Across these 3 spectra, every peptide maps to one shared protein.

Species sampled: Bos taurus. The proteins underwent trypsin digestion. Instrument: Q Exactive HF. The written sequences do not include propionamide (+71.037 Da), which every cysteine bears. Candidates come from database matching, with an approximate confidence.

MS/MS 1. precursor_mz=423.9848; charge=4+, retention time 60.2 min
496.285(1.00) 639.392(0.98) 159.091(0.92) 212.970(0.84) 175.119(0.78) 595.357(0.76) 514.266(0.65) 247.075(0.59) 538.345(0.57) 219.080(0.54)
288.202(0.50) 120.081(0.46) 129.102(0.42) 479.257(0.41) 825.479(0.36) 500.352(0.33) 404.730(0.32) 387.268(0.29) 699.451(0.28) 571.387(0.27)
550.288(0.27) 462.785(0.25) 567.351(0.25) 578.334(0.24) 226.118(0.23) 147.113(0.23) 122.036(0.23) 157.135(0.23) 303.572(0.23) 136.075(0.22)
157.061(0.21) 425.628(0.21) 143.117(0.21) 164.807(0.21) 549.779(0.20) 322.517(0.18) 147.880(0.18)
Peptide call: KPGVNVASDWTIHLR
Confidence: high
Interpreted peaks: 175.119 is y1, 288.202 is y2, 538.345 is y4, 639.392 is y5, 825.479 is y6, 514.266 is y8(2+), 549.779 is y9(2+), 496.285 is b5, 595.357 is b6, 404.730 is y6-NH3(2+), 479.257 is b5-NH3, 578.334 is b6-NH3, 159.091 is imm(W)

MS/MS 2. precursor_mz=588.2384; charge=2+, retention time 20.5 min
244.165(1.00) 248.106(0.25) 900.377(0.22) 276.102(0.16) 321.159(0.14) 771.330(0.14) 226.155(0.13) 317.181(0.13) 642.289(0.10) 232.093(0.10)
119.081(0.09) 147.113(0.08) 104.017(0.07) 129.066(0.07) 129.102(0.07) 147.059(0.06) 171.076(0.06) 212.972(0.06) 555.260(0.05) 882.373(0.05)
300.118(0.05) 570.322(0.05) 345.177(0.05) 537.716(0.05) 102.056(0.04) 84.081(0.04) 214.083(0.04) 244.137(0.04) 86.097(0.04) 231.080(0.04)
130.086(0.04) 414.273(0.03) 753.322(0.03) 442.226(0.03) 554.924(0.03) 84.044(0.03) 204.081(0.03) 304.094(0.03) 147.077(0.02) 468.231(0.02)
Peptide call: TCEESSFCK
Confidence: high
Interpreted peaks: 147.113 is y1, 321.159 is y2, 468.231 is y3, 555.260 is y4, 642.289 is y5, 771.330 is y6, 900.377 is y7, 537.716 is y8(2+), 276.102 is b2, 129.102 is y1-H2O, 130.086 is y1-NH3, 753.322 is y6-H2O, 882.373 is y7-H2O, 248.106 is a2, 84.044 is imm(E-H2O), 84.081 is imm(K-NH3), 102.056 is imm(E)

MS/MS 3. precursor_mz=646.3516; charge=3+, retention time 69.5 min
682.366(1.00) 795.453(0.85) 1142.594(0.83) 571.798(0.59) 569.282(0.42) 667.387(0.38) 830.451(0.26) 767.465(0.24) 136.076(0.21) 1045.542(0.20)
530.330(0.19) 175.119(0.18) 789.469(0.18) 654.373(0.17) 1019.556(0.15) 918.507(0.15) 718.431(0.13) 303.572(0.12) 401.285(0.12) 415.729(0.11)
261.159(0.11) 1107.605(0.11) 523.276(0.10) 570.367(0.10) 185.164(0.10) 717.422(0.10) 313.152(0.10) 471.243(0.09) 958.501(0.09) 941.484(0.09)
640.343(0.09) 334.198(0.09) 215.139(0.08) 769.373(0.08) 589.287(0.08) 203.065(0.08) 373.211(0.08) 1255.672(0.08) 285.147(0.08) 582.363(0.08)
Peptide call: REPWLLPSQYHEIIR
Confidence: high
Interpreted peaks: 175.119 is y1, 401.285 is y3, 530.330 is y4, 667.387 is y5, 334.198 is y5(2+), 830.451 is y6, 415.729 is y6(2+), 958.501 is y7, 1045.542 is y8, 523.276 is y8(2+), 1142.594 is y9, 571.798 is y9(2+), 1255.672 is y10, 569.282 is b4, 285.147 is b4(2+), 682.366 is b5, 795.453 is b6, 1107.605 is b9, 941.484 is y7-NH3, 471.243 is y7-NH3(2+), 654.373 is a5, 640.343 is precursor-H2O(3+), 313.152 is int PSQ, 136.076 is imm(Y)

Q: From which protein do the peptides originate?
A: Neutral alpha-glucosidase AB (GANAB, F1N6Y1).

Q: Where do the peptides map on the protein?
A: TCEESSFCK (40-48), REPWLLPSQYHEIIR (706-720), KPGVNVASDWTIHLR (952-966).

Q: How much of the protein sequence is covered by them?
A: 39 of 966 residues, which is 4%.